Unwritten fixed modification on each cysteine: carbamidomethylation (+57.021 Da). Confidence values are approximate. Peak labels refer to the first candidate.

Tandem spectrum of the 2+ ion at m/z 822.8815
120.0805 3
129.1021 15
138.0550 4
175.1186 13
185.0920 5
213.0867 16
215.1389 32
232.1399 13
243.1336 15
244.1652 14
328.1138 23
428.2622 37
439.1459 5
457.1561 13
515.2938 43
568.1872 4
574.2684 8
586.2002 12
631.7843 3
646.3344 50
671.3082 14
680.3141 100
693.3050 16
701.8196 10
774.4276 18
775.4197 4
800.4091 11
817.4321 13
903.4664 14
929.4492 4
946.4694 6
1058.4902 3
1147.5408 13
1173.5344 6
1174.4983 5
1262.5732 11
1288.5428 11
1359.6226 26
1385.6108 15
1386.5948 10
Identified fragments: no ion series assigned
Candidate: none found
Neutral mass: 1643.748 Da

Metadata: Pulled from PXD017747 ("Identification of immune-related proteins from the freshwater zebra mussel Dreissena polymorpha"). The sample was obtained from Dreissena polymorpha. Enzymatic digestion was performed using trypsin. The experiment used Q Exactive HF as its mass spectrometer.